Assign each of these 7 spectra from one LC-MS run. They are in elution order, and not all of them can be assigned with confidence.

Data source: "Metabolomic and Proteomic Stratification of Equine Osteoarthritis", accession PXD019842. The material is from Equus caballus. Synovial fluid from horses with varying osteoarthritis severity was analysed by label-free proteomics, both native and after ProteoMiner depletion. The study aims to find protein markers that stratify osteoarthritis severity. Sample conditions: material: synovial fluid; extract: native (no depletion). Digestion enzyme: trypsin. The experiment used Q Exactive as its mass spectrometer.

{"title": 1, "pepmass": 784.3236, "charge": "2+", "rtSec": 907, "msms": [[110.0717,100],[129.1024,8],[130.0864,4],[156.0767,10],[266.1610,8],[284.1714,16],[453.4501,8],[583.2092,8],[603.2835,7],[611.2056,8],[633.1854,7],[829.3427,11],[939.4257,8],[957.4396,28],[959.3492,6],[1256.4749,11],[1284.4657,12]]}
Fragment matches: 110.07 (Imm-H) | 129.10 (y1-18) | 130.09 (y1-17) | 266.16 (y2-18) | 284.17 (y2) | 583.21 (a5) | 603.28 (y5) | 611.21 (b5) | 939.43 (y8-18) | 957.44 (y8) | 1256.47 (a11) | 1284.47 (b11)
What it could be:
1. DDNEHPQEPAEHK with a sodium ion in place of a proton (+21.982 Da); the site is not settled (0.40)
2. something unlisted (0.60)

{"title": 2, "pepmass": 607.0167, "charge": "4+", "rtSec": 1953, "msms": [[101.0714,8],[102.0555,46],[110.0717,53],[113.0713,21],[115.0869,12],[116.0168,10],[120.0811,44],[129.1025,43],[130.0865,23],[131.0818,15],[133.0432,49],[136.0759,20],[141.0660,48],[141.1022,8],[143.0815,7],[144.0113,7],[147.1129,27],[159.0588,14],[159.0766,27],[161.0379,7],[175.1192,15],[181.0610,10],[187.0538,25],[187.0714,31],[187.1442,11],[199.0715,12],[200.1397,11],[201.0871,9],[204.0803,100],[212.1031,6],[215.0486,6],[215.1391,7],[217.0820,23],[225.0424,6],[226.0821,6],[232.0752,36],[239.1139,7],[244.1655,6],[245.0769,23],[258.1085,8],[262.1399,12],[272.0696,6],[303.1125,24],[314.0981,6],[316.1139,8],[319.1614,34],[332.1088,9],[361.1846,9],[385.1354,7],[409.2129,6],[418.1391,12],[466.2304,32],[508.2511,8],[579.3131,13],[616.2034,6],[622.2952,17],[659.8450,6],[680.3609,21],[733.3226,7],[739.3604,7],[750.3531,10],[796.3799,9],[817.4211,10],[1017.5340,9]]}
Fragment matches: 102.06 (Imm-E) | 110.07 (Imm-H) | 115.09 (internal-AA-28) | 120.08 (Imm-F) | 129.10 (y1-18) | 130.09 (y1-17) | 131.08 (internal-SA-28) | 133.04 (a1) | 141.07 (internal-SA-18) | 143.08 (internal-AA) | 147.11 (y1) | 159.08 (internal-SA) | 187.07 (internal-AD) | 187.14 (internal-TL-28) | 199.07 (internal-ES-18) | 201.09 (internal-AE) | 204.08 (a2) | 215.14 (internal-TL) | 217.08 (internal-ES) | 232.08 (b2) | 239.11 (internal-HT) | 245.08 (internal-DE) | 258.11 (internal-AAD) | 262.14 (y2) | 303.11 (b3) | 314.10 (internal-DES-18) | 316.11 (internal-ADE) | 319.16 (y3) | 332.11 (internal-DES) | 409.21 (y7^2) | 418.14 (b4) | 466.23 (y4) | 579.31 (y5) | 616.20 (b6-18) | 680.36 (y6) | 739.36 (y12^2) | 796.38 (y13^2) | 817.42 (y7) | 1017.53 (y9)
What it could be:
1. C[Carbamidomethyl]AADESAENC[Carbamidomethyl]DK[Carbamidomethyl]SLHTLFGDK (0.50)
2. C[Carbamidomethyl]AADESAENC[Carbamidomethyl]D[Carbamidomethyl]KSLHTLFGDK (0.25)
3. something unlisted (0.25)

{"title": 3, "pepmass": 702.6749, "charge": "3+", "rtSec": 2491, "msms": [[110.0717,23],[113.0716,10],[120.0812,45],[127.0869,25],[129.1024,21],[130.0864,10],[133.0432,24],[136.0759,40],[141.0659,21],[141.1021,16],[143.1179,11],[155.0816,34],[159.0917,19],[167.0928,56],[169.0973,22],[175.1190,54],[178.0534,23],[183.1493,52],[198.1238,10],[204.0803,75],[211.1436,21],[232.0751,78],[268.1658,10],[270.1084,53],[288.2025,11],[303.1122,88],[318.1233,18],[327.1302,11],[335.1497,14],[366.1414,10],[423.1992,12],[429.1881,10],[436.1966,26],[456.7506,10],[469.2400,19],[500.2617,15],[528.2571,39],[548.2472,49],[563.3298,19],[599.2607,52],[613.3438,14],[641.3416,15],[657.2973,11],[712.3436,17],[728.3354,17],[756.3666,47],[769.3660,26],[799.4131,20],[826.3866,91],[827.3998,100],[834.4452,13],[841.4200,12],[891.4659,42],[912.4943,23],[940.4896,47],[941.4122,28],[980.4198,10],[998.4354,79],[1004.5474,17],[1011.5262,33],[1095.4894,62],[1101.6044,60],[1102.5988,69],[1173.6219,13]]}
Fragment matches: 110.07 (Imm-H) | 120.08 (Imm-F) | 127.09 (internal-PG-28) | 129.10 (a1) | 133.04 (Imm-C(cam)) | 136.08 (Imm-Y) | 141.10 (internal-AP-28) | 155.08 (internal-PG) | 169.10 (internal-AP) | 175.12 (y1) | 270.11 (internal-PGD) | 318.12 (y2-17) | 327.13 (internal-PGDG) | 335.15 (y2) | 436.20 (y3) | 500.26 (a4) | 528.26 (b4) | 548.25 (y10^2) | 599.26 (y4) | 613.34 (a5) | 641.34 (b5) | 712.34 (y5) | 756.37 (b6) | 769.37 (y6) | 799.41 (a7) | 826.39 (y7) | 827.40 (b7) | 912.49 (a8) | 940.49 (b8) | 941.41 (y8) | 980.42 (y9-18) | 998.44 (y9) | 1011.53 (b9) | 1095.49 (y10)
What it could be:
1. [Carbamidomethyl]-VSFHLDALAPGDGGLYTC[Carbamidomethyl]R (0.45)
2. VSFH[Carbamidomethyl]LDALAPGDGGLYTC[Carbamidomethyl]R (0.30)
3. something unlisted (0.25)

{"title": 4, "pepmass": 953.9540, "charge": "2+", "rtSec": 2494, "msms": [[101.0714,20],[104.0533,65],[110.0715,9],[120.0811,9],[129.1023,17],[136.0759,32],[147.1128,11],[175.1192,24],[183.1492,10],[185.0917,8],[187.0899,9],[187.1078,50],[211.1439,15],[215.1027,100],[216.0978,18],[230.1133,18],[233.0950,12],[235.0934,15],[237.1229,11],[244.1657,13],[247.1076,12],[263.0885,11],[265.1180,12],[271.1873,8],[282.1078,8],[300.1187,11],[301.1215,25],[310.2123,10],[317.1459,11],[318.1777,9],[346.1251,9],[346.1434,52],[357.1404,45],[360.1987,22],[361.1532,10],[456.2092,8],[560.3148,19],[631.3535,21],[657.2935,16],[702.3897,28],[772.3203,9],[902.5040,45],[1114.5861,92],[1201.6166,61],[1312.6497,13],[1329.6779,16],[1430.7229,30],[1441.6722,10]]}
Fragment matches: 101.07 (Imm-Q) | 104.05 (Imm-M) | 175.12 (y1) | 185.09 (internal-SP) | 187.11 (a2) | 215.10 (b2) | 216.10 (internal-QS) | 230.11 (internal-TQ) | 233.10 (internal-MT) | 235.09 (internal-MM-28) | 263.09 (internal-MM) | 282.11 (internal-SPD-18) | 300.12 (internal-SPD) | 317.15 (internal-TQS) | 346.14 (b3) | 360.20 (y3) | 361.15 (internal-MTQ) | 560.31 (y5) | 631.35 (y6) | 702.39 (y7) | 902.50 (y9) | 1114.59 (y11) | 1201.62 (y12) | 1312.65 (y13-17) | 1329.68 (y13) | 1430.72 (y14)
What it could be:
1. DVMMTQSPDSLAASLGQR (0.99)
Mass error: +0.5 ppm
Matched intensity: 72%

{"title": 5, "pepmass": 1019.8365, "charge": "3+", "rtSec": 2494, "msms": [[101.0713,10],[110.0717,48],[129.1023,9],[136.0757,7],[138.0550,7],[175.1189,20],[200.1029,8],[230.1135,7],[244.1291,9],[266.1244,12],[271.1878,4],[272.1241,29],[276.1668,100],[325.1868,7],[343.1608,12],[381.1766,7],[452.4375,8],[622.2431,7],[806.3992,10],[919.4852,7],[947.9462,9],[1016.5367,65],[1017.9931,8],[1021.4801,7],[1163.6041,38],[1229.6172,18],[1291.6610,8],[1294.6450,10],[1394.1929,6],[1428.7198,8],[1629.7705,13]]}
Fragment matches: 101.07 (Imm-Q) | 110.07 (Imm-H) | 175.12 (y1) | 200.10 (internal-AQ) | 244.13 (a3) | 266.12 (internal-HQ) | 272.12 (b3) | 276.17 (y2) | 325.19 (internal-PVQ) | 343.16 (b4) | 806.40 (y8) | 919.49 (y9) | 947.95 (b18^2) | 1016.54 (y10) | 1017.99 (y19^2) | 1021.48 (b19^2) | 1163.60 (y11) | 1229.62 (y23^2) | 1291.66 (y12) | 1428.72 (y13) | 1629.77 (b16)
What it could be:
1. DGVAQEPVQVGSPTIEHQFPLGAVTSDTR + a sodium ion in place of a proton (+21.982 Da) (site open) (0.40)
2. something unlisted (0.60)

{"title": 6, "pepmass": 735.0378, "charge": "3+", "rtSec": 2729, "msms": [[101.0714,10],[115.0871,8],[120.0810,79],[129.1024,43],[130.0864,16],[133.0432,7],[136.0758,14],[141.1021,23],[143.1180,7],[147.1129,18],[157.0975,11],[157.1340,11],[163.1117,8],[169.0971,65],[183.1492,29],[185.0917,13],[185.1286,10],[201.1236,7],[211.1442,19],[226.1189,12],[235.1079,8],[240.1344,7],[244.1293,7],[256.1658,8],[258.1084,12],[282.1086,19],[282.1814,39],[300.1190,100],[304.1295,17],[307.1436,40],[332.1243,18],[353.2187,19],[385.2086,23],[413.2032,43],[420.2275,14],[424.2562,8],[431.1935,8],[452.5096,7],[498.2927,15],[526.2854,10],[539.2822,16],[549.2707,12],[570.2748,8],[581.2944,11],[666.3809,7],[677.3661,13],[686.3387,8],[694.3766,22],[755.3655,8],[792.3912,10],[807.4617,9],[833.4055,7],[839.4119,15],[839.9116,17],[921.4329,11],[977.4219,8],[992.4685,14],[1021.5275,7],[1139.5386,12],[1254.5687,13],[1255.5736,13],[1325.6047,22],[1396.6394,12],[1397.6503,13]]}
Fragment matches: 120.08 (Imm-F) | 129.10 (y1-18) | 130.09 (y1-17) | 133.04 (Imm-C(cam)) | 141.10 (internal-PA-28) | 147.11 (y1) | 157.10 (internal-PS-28) | 157.13 (internal-AL-28) | 169.10 (internal-PA) | 183.15 (a2) | 185.09 (internal-PS) | 185.13 (internal-AL) | 211.14 (b2) | 244.13 (internal-DK) | 256.17 (internal-ALA) | 258.11 (internal-AAD) | 282.11 (internal-PSD-18) | 282.18 (internal-LPA) | 300.12 (internal-PSD) | 307.14 (y2) | 353.22 (internal-PALA) | 385.21 (a4) | 413.20 (b4) | 420.23 (y3) | 424.26 (internal-PALAA) | 498.29 (a5) | 526.29 (b5) | 539.28 (internal-PALAAD) | 549.27 (y4) | 570.27 (y9^2) | 581.29 (internal-PSDLPA) | 666.38 (a7) | 677.37 (y5) | 694.38 (b7) | 755.37 (y13^2) | 792.39 (y6) | 807.46 (b8) | 839.41 (y15^2) | 839.91 (y15^2 M+1) | 921.43 (y7) | 992.47 (y8) | 1139.54 (y9) | 1254.57 (y10) | 1255.57 (y10 M+1) | 1325.60 (y11) | 1396.64 (y12) | 1397.65 (y12 M+1)
What it could be:
1. LPSDLPALAADFAEDKEIC[Carbamidomethyl]K (0.99)
Mass error: +1.7 ppm
Matched intensity: 86%

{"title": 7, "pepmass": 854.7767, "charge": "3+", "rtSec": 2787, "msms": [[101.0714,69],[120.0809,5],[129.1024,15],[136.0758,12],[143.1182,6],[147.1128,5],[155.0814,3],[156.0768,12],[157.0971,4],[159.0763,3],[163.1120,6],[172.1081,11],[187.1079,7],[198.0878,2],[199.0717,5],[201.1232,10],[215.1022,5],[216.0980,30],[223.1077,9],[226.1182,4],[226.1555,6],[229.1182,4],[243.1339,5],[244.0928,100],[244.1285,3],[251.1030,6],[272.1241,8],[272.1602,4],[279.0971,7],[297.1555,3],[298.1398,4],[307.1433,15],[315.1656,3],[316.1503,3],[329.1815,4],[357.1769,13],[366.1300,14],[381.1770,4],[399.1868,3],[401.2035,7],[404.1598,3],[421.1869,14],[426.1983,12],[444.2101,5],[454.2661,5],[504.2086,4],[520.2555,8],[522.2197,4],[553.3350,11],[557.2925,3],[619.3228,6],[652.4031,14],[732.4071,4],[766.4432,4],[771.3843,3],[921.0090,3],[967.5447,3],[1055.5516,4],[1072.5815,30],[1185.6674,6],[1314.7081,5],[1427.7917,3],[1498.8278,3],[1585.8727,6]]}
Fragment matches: 101.07 (a1) | 129.10 (y1-18) | 136.08 (Imm-Y) | 147.11 (y1) | 157.10 (internal-VG) | 159.08 (internal-SA) | 187.11 (internal-VS) | 201.12 (internal-LS) | 215.10 (internal-DV) | 216.10 (a2) | 223.11 (internal-SY-28) | 226.16 (internal-PK) | 229.12 (internal-DL) | 243.13 (internal-LE) | 244.09 (b2) | 244.13 (internal-KD) | 251.10 (internal-SY) | 272.12 (internal-DVG) | 272.16 (internal-SAL) | 279.10 (internal-YD) | 298.14 (internal-DLS-18) | 307.14 (y2) | 315.17 (internal-GVSA) | 316.15 (internal-DLS) | 329.18 (a3) | 357.18 (b3) | 366.13 (internal-SYD) | 401.20 (internal-SALE) | 404.16 (y3-17) | 421.19 (y3) | 426.20 (b4-18) | 444.21 (b4) | 454.27 (internal-IPKD) | 520.26 (y4) | 553.34 (internal-PKDIV) | 619.32 (y5) | 652.40 (internal-PKDIVV) | 732.41 (y6) | 921.01 (y17^2) | 1055.55 (y9-17) | 1072.58 (y9) | 1185.67 (y10) | 1314.71 (y11) | 1427.79 (y12) | 1498.83 (y13) | 1585.87 (y14)
What it could be:
1. [Carbamidomethyl]-ADLSYDVGVSALEIPKDIVVNC[Carbamidomethyl]K (0.70)
2. something unlisted (0.30)